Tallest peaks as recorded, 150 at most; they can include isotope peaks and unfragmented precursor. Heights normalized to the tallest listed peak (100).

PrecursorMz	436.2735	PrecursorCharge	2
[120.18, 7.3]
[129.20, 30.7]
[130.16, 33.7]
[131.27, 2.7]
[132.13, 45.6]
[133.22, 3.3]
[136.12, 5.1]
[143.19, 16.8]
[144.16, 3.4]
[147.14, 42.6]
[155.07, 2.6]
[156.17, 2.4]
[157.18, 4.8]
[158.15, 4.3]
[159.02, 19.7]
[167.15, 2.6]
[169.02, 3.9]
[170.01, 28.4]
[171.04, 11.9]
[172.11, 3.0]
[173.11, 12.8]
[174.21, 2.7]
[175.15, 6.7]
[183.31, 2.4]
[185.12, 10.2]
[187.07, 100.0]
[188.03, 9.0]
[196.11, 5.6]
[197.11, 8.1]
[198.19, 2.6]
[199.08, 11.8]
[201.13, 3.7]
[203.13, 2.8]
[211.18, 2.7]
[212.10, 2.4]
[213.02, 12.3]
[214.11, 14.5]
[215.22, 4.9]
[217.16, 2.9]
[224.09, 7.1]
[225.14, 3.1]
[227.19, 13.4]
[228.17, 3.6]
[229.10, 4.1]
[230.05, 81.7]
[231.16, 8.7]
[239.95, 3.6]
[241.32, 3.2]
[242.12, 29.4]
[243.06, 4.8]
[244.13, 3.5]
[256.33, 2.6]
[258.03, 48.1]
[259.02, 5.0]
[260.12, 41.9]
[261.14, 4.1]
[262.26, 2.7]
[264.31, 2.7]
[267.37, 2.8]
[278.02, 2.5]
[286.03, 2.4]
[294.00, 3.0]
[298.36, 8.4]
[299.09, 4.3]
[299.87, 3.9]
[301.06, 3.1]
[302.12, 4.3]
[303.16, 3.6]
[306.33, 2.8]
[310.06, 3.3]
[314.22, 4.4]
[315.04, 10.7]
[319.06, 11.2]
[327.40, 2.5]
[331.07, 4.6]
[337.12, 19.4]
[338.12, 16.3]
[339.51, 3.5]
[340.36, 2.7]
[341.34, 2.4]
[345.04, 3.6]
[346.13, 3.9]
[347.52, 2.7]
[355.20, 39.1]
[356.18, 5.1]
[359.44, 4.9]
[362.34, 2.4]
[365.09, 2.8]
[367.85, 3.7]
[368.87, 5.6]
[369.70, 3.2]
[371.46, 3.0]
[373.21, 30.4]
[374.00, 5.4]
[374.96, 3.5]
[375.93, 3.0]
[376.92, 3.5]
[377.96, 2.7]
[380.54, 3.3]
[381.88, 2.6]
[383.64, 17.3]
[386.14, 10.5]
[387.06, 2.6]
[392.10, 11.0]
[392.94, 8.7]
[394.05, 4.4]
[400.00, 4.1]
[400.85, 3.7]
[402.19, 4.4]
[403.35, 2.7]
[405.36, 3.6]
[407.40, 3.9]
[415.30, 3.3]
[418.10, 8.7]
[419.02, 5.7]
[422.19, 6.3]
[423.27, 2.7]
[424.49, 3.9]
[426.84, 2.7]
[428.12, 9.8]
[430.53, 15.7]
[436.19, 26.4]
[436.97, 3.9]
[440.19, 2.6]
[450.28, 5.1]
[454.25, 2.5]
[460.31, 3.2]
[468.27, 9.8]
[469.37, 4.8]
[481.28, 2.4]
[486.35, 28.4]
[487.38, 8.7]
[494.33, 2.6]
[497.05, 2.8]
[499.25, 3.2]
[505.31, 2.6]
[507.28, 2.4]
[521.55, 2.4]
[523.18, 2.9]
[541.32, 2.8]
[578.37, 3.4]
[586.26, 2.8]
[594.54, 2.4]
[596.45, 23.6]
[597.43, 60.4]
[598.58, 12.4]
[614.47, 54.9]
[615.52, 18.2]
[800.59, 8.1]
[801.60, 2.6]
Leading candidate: AWQILLK
Reliability: near certain
Molecular formula: C43H70N10O9; Error: -0.3 ppm; Explained intensity: 32%; Taxon: Methylorubrum extorquens; Precursor neutral mass: 870.532 Da
Ions assigned:
147.14 → y1
159.02 → immonium W
230.05 → a2
242.12 → y2-H2O
258.03 → b2
260.12 → y2
355.20 → y3-H2O
373.21 → y3
386.14 → b3
387.06 → b3 isotope
486.35 → y4
487.38 → y4 isotope
499.25 → b4
614.47 → y5
615.52 → y5 isotope
800.59 → y6
801.60 → y6 isotope

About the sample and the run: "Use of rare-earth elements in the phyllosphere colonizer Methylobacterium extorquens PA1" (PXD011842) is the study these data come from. The sample was obtained from Methylorubrum extorquens PA1. Sample details: strain: PA1; material: bacterial cells; setting: in planta (Arabidopsis thaliana phyllosphere). Enzymatic digestion was performed using trypsin. Fragmentation: HCD; instrument: Orbitrap Fusion. The fragment scans are low resolution (about ±0.5 m/z).